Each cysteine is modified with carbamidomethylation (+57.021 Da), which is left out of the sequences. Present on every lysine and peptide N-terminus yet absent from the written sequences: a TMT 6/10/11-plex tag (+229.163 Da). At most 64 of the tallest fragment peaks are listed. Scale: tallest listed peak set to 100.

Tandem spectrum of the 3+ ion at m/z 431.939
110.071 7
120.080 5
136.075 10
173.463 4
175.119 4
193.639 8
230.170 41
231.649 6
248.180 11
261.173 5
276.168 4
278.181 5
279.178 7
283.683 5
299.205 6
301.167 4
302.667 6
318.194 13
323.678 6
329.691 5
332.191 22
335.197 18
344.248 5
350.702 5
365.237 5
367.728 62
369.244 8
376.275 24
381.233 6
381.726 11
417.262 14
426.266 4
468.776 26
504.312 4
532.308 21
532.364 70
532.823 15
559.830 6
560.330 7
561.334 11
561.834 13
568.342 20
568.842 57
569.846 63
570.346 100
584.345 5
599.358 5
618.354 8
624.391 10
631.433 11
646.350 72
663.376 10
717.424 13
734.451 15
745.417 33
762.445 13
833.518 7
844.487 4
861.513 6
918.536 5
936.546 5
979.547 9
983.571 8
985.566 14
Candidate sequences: {"RYNVVGK": "98%"}
Formula: C53[13C]8H102N14[15N]2O14; Calculated monoisotopic mass: 1292.7971 Da; Matched intensity: 39%; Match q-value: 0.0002; Neutral mass: 1292.795 Da
Annotated peaks:
110.071 7 ?
120.080 5 ?
136.075 10 imm(Y)
173.463 4 ?
175.119 4 ?
193.639 8 b1 2+
230.170 41 whole tag
231.649 6 ?
248.180 11 ?
261.173 5 ?
276.168 4 ?
278.181 5 ?
279.178 7 ?
283.683 5 ?
299.205 6 ?
301.167 4 ?
302.667 6 ?
318.194 13 ?
323.678 6 b3-NH3 2+
329.691 5 ?
332.191 22 b3 2+
335.197 18 ?
344.248 5 ?
350.702 5 ?
365.237 5 ?
367.728 62 ?
369.244 8 ?
376.275 24 y1
381.233 6 ?
381.726 11 b4 2+
417.262 14 ?
426.266 4 precursor-NH3 3+
468.776 26 ?
504.312 4 ?
532.308 21 b2-NH3
532.364 70 y3
532.823 15 ?
559.830 6 ?
560.330 7 ?
561.334 11 ?
561.834 13 ?
568.342 20 ?
568.842 57 ?
569.846 63 ?
570.346 100 ?
584.345 5 ?
599.358 5 ?
618.354 8 ?
624.391 10 ?
631.433 11 y4
646.350 72 b3-NH3
663.376 10 b3
717.424 13 ?
734.451 15 a4
745.417 33 b4-NH3
762.445 13 b4
833.518 7 a5
844.487 4 b5-NH3
861.513 6 b5
918.536 5 b6
936.546 5 ?
979.547 9 ?
983.571 8 ?
985.566 14 ?

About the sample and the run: In terms of species, the sample is from Thermochaetoides thermophila. Proteins were cut into peptides with trypsin. MS2 spectra: HCD, acquired on Q Exactive Plus.